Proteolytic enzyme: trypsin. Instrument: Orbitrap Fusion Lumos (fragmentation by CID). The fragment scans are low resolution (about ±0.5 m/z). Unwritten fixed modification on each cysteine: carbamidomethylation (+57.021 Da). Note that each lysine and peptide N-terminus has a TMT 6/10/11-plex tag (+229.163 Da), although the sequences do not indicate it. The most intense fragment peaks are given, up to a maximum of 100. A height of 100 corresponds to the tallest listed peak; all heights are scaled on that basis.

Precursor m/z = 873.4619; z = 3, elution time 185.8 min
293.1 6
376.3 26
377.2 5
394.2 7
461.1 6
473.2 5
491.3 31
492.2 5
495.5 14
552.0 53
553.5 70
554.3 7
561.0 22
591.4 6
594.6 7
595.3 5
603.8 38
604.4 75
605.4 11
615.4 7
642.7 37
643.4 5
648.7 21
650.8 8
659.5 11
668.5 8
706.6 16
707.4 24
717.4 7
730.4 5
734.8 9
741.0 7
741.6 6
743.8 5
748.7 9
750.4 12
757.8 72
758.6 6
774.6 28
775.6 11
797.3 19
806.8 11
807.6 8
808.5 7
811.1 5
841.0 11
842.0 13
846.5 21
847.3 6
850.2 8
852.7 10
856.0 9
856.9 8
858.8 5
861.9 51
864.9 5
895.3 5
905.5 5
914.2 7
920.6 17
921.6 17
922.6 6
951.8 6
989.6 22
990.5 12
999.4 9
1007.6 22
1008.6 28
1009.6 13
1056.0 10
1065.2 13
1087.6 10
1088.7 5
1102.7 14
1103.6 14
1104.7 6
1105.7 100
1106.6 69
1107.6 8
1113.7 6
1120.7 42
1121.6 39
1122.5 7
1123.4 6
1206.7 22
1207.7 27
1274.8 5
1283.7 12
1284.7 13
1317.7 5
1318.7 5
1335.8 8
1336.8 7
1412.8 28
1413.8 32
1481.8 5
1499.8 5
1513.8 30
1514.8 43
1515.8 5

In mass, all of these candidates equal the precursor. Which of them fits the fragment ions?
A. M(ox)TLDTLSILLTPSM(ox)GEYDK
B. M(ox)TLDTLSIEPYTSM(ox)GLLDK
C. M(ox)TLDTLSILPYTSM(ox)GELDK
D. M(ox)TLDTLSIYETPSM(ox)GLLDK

D (M(ox)TLDTLSIYETPSM(ox)GLLDK). Count of matched b and y ions: 12 for A, 18 for B, 13 for C and 25 for D.

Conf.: 0.99
Interpreted peaks:
y1: 376.3
y2: 491.3
y3: 604.4
y4: 717.4
y5: 774.6
y6: 921.6
y7: 1008.6
y8: 1105.7
y8^2+: 553.5
y9: 1206.7
y9^2+: 603.8
y10: 1335.8
y10^2+: 668.5
y12^2+: 806.8
y13^2+: 850.2
b3: 591.4
b6: 920.6
b7: 1007.6
b8: 1120.7
b8^2+: 561.0
b9: 1283.7
b9^2+: 642.7
b10: 1412.8
b11: 1513.8
b11^2+: 757.8
y8-18: 1087.6
y10-18: 1317.7
y10-17: 1318.7
y10-18^2+: 659.5
y11-17: 1481.8
b7-18: 989.6
b8-18: 1102.7
b14-18^2+: 914.2
y2 13C: 492.2
y3 13C: 605.4
y5 13C: 775.6
y6 13C: 922.6
b7-18 13C: 990.5
y7 13C: 1009.6
y8 13C: 1106.6
y10 13C: 1336.8